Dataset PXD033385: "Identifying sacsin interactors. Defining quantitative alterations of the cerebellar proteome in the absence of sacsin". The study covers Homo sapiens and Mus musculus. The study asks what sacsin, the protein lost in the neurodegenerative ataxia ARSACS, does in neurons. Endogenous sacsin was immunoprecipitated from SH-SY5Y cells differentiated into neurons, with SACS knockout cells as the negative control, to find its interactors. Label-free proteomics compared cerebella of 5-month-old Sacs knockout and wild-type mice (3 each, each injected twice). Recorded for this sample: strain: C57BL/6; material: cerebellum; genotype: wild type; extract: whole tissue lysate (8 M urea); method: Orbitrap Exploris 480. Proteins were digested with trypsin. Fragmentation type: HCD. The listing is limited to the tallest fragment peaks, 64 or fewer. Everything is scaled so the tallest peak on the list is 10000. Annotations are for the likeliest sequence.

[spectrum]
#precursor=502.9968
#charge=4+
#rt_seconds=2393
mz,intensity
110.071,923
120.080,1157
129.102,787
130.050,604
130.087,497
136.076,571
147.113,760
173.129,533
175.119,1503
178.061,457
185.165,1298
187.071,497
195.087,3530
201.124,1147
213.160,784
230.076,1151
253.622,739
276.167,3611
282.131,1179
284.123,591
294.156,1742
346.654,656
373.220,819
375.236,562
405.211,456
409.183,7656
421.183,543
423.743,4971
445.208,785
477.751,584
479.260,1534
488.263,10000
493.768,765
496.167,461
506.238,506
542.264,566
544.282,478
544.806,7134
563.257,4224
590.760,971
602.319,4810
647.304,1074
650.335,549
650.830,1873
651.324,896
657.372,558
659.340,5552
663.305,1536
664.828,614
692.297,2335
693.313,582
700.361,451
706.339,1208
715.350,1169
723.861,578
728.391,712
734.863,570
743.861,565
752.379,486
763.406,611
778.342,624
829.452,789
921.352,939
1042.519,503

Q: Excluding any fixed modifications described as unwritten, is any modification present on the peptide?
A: No, none.

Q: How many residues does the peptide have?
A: The peptide has 18 residues.

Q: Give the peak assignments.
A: 488.26 (y(8) 2+), 409.18 (b(4)), 544.81 (y(9) 2+), 659.34 (y(11) 2+), 423.74 (y(7) 2+), 602.32 (y(10) 2+), 563.26 (b(6)), 276.17 (y(2)), 195.09 (b(2)), 692.30 (b(7)), 650.83 (y(11)-NH3 2+), 294.16 (b(3)), 479.26 (y(8)-H2O 2+), 175.12 (y(1)), 282.13 (b(6) 2+), 715.35 (y(12)-NH3 2+), 230.08 (internal ND), 110.07 (immonium H), 651.32 (y(17) 3+), 373.22 (y(6) 2+), 829.45 (y(7)-NH3), 253.62 (b(5) 2+), 346.65 (b(7) 2+), 284.12 (internal PGE), 723.86 (y(12) 2+), 743.86 (y(13)-NH3 2+), 657.37 (y(5)-NH3), 650.34 (y(11)-H2O 2+), 506.24 (b(5)), 187.07 (internal GE), 752.38 (y(13) 2+), 544.28 (y(4)-NH3), 405.21 (y(3))

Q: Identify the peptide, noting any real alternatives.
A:
1. GHVDPGENDLETALRETR, probability 0.99

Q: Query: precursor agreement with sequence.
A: With a calculated m/z of 502.9975, the error comes to -1.4 ppm.

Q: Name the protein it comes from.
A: Bis(5'-nucleosyl)-tetraphosphatase [asymmetrical] (Nudt2, P56380, Mus musculus), residues 43 to 60.

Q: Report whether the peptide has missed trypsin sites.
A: After R15; 1 in total.

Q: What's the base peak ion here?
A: m/z 488.263 is due to y(8) 2+, that is, the last 8 residues (ETALRETR), charge 2+.